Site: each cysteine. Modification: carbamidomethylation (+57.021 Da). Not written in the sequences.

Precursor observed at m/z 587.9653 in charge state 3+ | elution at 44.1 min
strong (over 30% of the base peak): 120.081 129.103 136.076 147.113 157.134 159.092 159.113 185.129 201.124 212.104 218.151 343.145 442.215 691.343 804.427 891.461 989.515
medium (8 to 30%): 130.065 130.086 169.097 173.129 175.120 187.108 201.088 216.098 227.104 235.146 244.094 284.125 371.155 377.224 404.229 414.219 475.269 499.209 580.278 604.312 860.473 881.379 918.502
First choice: VSAGLAENQSLSEAWAK isolated at M+1, likely; VSAGLAEN[+0.9840]QSLSEAWAK, long shot; VSAGLAENQ[+0.9840]SLSEAWAK, long shot
Source protein: Photosystem II CP47 reaction center protein (psbB, P56777)
Position in protein: 288-304
Observed mass: 1760.874 Da (M+1 peak)
Peaks accounted for (best match): 691.343 is y6, 147.113 is y1, 218.151 is y2, 129.103 is y1-H2O, 891.461 is y8, 804.427 is y7, 201.124 is y2-NH3, 159.113 is a2, 159.092 is imm. W, 187.108 is b2, 169.097 is b2-H2O, 130.086 is y1-NH3, 475.269 is y4, 404.229 is y3, 604.312 is y5, 216.098 is internal-SAG

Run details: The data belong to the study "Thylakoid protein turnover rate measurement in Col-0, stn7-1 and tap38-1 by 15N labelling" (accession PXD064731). The sample comes from Arabidopsis thaliana. The study asks how state transitions affect thylakoid protein turnover in Arabidopsis. In vivo 15N labelling was used to measure turnover rates in wild type Col-0 and in stn7-1 and tap38-1 knockout mutants, which are locked in State I and State II respectively. Only two wild-type runs, at labelling time points T0 and T1, are present here. Conditions of this sample: strain: Col-0; genotype: wild type; treatment: 15N metabolic labelling. Digested with trypsin. Acquisition details: instrument Orbitrap Exploris 240, fragmentation HCD.